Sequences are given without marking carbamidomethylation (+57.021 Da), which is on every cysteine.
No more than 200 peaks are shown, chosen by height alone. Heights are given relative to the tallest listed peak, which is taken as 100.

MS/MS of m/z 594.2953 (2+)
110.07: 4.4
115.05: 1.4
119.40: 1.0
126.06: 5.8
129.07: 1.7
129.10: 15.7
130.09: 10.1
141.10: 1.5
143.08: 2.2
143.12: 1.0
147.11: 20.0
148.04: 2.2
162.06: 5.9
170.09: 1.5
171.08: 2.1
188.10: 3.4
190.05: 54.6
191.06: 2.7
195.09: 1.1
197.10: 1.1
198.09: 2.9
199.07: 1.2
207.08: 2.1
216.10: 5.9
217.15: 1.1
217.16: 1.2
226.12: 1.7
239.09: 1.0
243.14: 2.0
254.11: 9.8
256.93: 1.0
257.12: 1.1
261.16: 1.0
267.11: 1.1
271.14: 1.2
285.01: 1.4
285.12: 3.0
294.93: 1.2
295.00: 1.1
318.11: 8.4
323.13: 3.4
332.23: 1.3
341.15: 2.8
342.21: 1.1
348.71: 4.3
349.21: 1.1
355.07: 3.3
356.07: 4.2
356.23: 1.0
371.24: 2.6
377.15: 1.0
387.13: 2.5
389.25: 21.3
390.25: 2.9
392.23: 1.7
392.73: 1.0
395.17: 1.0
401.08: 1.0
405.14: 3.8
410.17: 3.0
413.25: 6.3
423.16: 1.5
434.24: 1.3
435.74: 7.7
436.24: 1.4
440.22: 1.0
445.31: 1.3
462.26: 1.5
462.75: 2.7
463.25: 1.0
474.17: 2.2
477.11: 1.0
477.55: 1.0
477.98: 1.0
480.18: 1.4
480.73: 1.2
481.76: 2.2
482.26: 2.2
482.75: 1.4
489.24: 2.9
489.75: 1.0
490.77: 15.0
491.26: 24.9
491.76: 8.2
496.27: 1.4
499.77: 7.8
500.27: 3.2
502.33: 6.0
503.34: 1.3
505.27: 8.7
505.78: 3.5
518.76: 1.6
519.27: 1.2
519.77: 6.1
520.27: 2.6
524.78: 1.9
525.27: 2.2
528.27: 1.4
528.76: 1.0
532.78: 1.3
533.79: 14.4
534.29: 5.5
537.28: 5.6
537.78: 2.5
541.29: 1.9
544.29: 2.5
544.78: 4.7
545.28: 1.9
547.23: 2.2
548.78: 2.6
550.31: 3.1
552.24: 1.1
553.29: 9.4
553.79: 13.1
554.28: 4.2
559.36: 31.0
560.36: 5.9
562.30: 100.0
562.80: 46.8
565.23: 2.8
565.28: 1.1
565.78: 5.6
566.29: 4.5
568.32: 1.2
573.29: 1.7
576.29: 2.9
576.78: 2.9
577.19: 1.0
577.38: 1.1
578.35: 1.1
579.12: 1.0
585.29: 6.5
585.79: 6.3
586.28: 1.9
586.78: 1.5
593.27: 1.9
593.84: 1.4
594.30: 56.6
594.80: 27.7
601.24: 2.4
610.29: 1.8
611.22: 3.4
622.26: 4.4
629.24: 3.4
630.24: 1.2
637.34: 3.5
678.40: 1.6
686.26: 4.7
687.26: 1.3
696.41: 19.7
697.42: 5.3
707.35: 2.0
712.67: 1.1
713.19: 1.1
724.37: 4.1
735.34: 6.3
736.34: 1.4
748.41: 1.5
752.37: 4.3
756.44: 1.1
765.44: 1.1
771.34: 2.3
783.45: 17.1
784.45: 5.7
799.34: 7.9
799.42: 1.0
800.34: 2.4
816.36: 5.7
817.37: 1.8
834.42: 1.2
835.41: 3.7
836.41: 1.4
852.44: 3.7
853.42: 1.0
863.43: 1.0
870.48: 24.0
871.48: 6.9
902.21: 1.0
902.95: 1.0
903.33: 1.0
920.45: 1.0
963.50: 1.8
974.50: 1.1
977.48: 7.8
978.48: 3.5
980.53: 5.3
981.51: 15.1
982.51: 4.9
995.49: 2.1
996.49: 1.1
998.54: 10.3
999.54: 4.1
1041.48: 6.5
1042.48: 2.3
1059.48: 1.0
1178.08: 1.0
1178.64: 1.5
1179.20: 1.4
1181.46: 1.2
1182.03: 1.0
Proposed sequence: [Acetyl]-M[Oxidation]QSSHGLK[GG]K
Estimated probability: 0.99
PTMs: acetylation on the N-terminus, oxidation on M1 and a diglycine remnant of ubiquitin on K8
Formula: C48H82N16O17S
Precursor error: -0.3 ppm
Bond coverage: 8 of 8
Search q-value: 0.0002
Protein: Synaptic vesicle transporter SVOP and related transporters (Major facilitator superfamily) (A0A0F7SPV3)
Organism: Phaffia rhodozyma
Order not shown by the fragments: none
Fragment matches: 562.30 is precursor-CH4SO++, 594.30 is precursor++, 190.05 is b1, 562.80 is precursor-CH4SO++ isotope, 559.36 is y4, 594.80 is precursor++ isotope, 491.26 is y8-NH3++, 870.48 is y7, 389.25 is y2, 147.11 is y1, 696.41 is y5, 783.45 is y6, 129.10 is y1-H2O, 981.51 is y8-NH3, 490.77 is y8-H2O++, 998.54 is y8, 130.09 is y1-NH3, 254.11 is b2-CH4SO, 318.11 is b2, 491.76 is y8-NH3++ isotope, 799.34 is b7, 977.48 is b8-CH4SO, 499.77 is y8++, 435.74 is y7++, 871.48 is y7 isotope, 1041.48 is b8, 585.29 is precursor-H2O++, 585.79 is precursor-H2O++ isotope, 735.34 is b7-CH4SO, 413.25 is internal GLK[GG], 502.33 is y3, 560.36 is y4 isotope, 216.10 is internal QS, 162.06 is a1, 784.45 is y6 isotope, 980.53 is y8-H2O, 697.42 is y5 isotope, 982.51 is y8-NH3 isotope, 686.26 is b6, 622.26 is b6-CH4SO, 110.07 is immonium H, 348.71 is y5++, 999.54 is y8 isotope, 405.14 is b3, 978.48 is b8-CH4SO isotope, 188.10 is internal QS-CO, 629.24 is b5, 611.22 is b5-H2O, 500.27 is y8++ isotope, 550.31 is internal HGLK[GG], 390.25 is y2 isotope, 198.09 is internal QS-H2O, 341.15 is b3-CH4SO, 565.23 is b5-CH4SO, 191.06 is b1 isotope, 371.24 is y2-H2O, 387.13 is b3-H2O, 800.34 is b7 isotope, 601.24 is a5, 1042.48 is b8 isotope, 771.34 is a7, 474.17 is b4-H2O, 586.28 is precursor-H2O++ 2nd isotope, 392.23 is y6++, 586.78 is precursor-H2O++ 3rd isotope, 436.24 is y7++ isotope, 736.34 is b7-CH4SO isotope, 687.26 is b6 isotope, 503.34 is y3 isotope, 630.24 is b5 isotope, 765.44 is y6-H2O, 349.21 is y5++ isotope, 195.09 is internal HG, 356.23 is internal LK[GG], 377.15 is a3, 392.73 is y6++ isotope

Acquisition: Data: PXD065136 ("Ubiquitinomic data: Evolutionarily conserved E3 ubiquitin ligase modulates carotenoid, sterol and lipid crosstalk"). Organism: Phaffia rhodozyma. Experimental condition: strain: CBS 6938; material: cells; time: 12 h culture; extract: K-ε-GG ubiquitin remnant peptide enrichment. Proteolysis: trypsin. Acquired on Q Exactive HF-X with HCD.